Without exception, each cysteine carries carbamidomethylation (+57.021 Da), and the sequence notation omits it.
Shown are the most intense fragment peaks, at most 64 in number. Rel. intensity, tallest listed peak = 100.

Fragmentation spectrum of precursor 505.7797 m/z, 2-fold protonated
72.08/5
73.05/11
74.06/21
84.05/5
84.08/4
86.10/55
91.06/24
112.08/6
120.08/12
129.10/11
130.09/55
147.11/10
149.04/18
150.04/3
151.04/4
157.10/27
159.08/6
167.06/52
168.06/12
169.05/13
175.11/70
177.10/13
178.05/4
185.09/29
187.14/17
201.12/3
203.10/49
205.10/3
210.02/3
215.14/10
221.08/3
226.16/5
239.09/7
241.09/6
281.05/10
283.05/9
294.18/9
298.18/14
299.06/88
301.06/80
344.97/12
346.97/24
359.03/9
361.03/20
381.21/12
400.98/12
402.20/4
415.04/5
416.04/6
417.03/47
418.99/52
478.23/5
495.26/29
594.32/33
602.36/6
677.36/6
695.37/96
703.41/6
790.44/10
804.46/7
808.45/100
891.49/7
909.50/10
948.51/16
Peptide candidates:
* TTLTVNSFK	99%
Modified residues: none | Explained intensity: 52% | Bond coverage: 8 of 8 | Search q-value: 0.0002 | Precursor neutral mass: 1009.545 Da
Fragment assignments: 147.11 [y1 +K] | 294.18 [y2 +F] | 381.21 [y3 +S] | 495.26 [y4 +N] | 594.32 [y5 +V] | 695.37 [y6 +T] | 808.45 [y7 +L] | 909.50 [y8 +T] | 203.10 [b2 +TT] | 129.10 [y1-H2O] | 130.09 [y1-NH3] | 478.23 [y4-NH3] | 677.36 [y6-H2O] | 790.44 [y7-H2O] | 891.49 [y8-H2O] | 185.09 [b2-H2O] | 298.18 [b3-H2O] | 74.06 [a1] | 175.11 [a2] | 187.14 [TL-CO internal] | 201.12 [TV internal] | 215.14 [TL internal] | 402.20 [TVNS internal] | 72.08 [immonium V] | 84.08 [immonium K-NH3] | 86.10 [immonium L/I] | 120.08 [immonium F]

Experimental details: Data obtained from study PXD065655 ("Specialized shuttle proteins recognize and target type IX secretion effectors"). Sample: Flavobacterium johnsoniae. The protein sample was treated with trypsin for digestion. Acquisition was done on Q Exactive Plus. Where isotope peaks gave a fragment's charge, it was converted to its singly charged m/z.